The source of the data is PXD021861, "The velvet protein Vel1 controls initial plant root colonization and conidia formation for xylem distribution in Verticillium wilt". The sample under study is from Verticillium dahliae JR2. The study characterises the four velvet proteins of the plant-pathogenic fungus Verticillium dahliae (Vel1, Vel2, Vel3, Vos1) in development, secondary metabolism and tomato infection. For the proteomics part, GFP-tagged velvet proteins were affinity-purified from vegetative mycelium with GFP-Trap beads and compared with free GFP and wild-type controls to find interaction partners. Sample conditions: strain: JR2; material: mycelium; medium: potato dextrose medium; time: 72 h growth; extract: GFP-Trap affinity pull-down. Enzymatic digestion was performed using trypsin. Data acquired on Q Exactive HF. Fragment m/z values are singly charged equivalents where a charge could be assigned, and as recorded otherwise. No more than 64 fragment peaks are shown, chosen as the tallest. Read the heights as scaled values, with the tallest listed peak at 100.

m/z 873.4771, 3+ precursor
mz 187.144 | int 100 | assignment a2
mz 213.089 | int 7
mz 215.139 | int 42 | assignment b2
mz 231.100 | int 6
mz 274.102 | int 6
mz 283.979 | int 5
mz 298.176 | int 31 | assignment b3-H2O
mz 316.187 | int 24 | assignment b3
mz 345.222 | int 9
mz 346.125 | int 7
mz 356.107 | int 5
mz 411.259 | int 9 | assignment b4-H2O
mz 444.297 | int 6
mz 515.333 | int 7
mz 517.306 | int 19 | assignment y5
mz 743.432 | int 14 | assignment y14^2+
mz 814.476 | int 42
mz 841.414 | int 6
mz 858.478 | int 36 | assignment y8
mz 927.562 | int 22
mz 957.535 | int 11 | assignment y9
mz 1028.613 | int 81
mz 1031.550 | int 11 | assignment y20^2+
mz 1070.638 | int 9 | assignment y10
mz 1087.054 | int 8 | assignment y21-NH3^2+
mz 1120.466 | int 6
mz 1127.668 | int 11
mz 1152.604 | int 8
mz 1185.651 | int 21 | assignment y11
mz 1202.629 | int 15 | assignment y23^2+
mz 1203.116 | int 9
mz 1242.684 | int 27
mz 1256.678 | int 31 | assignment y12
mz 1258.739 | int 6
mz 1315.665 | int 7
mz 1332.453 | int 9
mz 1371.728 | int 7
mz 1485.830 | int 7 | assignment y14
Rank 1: TLTIQDSGIGFTKADLVNNLGTIAR
Confidence: strong
Chemical formula: C114H192N32O38; Calculated mass: 2617.4075 Da; Explained intensity: 56%; Backbone bonds with an ion: 10 of 24; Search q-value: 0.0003; Order not shown by the fragments: T1-L2, I4-Q5, D6-F11, T12-K13, N18-L20, G21-R25